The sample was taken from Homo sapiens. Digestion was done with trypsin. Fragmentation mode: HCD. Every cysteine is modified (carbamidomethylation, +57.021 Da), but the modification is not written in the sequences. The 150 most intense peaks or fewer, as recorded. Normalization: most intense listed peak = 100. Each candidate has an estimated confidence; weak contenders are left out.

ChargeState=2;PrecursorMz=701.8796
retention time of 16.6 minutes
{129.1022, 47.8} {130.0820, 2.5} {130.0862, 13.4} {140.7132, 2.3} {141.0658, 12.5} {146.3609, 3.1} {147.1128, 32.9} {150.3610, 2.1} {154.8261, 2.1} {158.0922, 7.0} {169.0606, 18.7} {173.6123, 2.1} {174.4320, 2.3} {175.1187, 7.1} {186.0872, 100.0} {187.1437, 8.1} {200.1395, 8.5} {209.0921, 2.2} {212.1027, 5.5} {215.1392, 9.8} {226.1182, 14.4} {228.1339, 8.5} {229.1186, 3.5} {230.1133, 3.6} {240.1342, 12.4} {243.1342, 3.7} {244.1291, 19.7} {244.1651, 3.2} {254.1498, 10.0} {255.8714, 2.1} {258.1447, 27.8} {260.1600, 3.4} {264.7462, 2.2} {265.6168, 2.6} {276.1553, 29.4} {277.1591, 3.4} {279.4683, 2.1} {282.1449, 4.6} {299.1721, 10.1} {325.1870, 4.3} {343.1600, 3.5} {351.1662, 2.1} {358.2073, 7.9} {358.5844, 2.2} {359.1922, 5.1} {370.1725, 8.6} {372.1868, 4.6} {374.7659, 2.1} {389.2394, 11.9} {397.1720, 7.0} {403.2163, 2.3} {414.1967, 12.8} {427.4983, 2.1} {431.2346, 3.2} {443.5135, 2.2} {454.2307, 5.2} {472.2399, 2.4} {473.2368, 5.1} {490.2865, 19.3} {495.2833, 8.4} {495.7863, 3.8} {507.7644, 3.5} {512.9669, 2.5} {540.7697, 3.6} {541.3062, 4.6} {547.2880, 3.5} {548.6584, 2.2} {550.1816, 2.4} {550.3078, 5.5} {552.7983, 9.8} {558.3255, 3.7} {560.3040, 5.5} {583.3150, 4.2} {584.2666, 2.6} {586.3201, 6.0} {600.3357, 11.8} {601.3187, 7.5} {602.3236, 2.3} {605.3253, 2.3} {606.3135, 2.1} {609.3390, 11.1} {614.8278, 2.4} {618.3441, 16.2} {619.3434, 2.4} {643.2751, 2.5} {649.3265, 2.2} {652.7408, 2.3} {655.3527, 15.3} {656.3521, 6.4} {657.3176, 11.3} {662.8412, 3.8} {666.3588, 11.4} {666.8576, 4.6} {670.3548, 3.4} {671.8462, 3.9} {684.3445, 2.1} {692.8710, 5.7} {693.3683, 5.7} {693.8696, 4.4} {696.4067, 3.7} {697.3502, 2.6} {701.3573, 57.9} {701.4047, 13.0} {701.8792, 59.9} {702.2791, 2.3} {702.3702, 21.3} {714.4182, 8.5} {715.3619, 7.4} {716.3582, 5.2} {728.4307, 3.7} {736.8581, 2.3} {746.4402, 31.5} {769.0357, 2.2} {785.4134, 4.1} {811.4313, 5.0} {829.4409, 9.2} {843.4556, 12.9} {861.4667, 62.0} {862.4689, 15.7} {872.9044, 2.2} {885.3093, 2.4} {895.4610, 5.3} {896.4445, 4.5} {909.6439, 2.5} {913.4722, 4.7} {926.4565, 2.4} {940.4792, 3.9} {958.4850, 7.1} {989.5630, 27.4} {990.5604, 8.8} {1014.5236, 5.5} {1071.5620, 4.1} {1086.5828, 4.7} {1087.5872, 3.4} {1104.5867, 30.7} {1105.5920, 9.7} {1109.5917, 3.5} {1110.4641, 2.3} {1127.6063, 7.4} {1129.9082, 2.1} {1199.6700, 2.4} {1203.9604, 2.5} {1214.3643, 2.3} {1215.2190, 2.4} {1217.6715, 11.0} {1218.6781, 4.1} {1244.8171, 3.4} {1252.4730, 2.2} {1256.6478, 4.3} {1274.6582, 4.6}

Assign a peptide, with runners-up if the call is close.
1. ANLDKN(deam)KQTLEK: high, 99%

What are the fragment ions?
129.1022 = y1-H2O, 130.0862 = y1-NH3, 147.1128 = y1, 158.0922 = a2, 169.0606 = b2-NH3, 186.0872 = b2, 187.1437 = internal TL-CO, 200.1395 = internal NL-CO, 212.1027 = internal QT-H2O, 215.1392 = internal TL, 228.1339 = internal NL, 229.1186 = internal LD, 230.1133 = internal QT, 243.1342 = internal LE, 244.1291 = internal DK, 258.1447 = y2-H2O, 276.1553 = y2, 277.1591 = y2 13C, 282.1449 = b3-NH3, 299.1721 = b3, 343.1600 = internal NLD, 358.2073 = internal KQT, 372.1868 = internal N(deam)KQ, 389.2394 = y3, 397.1720 = b4-NH3, 414.1967 = b4, 431.2346 = y7^2, 472.2399 = internal LDKN(deam), 473.2368 = internal N(deam)KQT, 490.2865 = y4, 495.2833 = y8^2, 495.7863 = y8^2 13C, 507.7644 = b9^2, 552.7983 = y9^2, 600.3357 = y5-H2O, 601.3187 = y5-NH3, 602.3236 = y5-NH3 13C, 609.3390 = y10^2, 618.3441 = y5, 619.3434 = y5 13C, 657.3176 = b6, 666.3588 = y11^2, 666.8576 = y11^2 13C, 692.8710 = precursor-H2O^2, 693.3683 = precursor-H2O^2 13C, 693.8696 = precursor-H2O^2 13C2, 701.8792 = precursor^2, 728.4307 = y6-H2O, 746.4402 = y6, 785.4134 = b7, 843.4556 = y7-H2O, 861.4667 = y7, 862.4689 = y7 13C, 895.4610 = b8-H2O, 896.4445 = b8-NH3, 913.4722 = b8, 989.5630 = y8, 990.5604 = y8 13C, 1014.5236 = b9, 1086.5828 = y9-H2O, 1087.5872 = y9-H2O 13C, 1104.5867 = y9, 1105.5920 = y9 13C, 1109.5917 = b10-H2O, 1127.6063 = b10, 1199.6700 = y10-H2O, 1217.6715 = y10, 1218.6781 = y10 13C, 1256.6478 = b11

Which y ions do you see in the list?
y1, y2, y3, y4, y5, y6, y7, y8, y9, y10 and y11.

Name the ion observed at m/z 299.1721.
The ion b3 gives the peak at m/z 299.1721; it corresponds to the first 3 residues (ANL), charge 1+.

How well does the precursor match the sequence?
Theoretical m/z = 701.8805, thus error = -1.2 ppm.

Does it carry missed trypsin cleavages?
The number of missed sites is 2: after K5 and K7.